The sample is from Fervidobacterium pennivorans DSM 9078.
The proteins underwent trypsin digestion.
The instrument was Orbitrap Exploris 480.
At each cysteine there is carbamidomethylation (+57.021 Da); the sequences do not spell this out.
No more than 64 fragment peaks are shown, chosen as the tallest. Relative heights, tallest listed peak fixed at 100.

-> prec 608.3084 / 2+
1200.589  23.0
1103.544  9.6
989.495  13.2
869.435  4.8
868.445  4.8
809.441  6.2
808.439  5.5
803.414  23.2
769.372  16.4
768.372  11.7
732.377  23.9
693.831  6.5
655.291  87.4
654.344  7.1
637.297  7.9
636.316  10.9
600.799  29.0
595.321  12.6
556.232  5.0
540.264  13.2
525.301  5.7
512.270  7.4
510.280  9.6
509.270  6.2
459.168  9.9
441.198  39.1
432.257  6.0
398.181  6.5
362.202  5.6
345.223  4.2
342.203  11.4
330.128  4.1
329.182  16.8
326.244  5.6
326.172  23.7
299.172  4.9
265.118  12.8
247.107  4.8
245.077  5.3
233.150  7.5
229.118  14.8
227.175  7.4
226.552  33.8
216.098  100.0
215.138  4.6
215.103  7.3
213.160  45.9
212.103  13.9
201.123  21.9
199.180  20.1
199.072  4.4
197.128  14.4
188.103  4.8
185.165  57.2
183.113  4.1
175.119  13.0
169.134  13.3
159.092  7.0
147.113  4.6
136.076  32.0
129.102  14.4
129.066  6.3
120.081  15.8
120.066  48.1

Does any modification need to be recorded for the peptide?
No modifications to list.

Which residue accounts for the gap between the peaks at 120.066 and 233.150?
Gap 113.084: leucine or isoleucine (L/I), residue mass 113.084.

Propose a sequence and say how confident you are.
TNIPVEDVDIT
Certainty: 99%
Next best: nothing close

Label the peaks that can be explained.
- 216.098: b2+
- 655.291: internal PVEDVD
- 120.066: y1+
- 441.198: internal PVED
- 326.172: internal PVE
- 329.182: b3+
- 769.372: b7+
- 540.264: internal PVEDV
- 459.168: internal EDVD
- 233.150: y2+
- 654.344: b6+
- 525.301: b5+
- 869.435: y8-H2O+
- 188.103: a2+
- 868.445: b8+
- 215.138: y2-H2O+
- 199.072: b2-NH3+
- 330.128: internal DVD

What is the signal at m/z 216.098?
m/z 216.098 is identified as b2+, representing the first 2 residues (TN), charge 1+.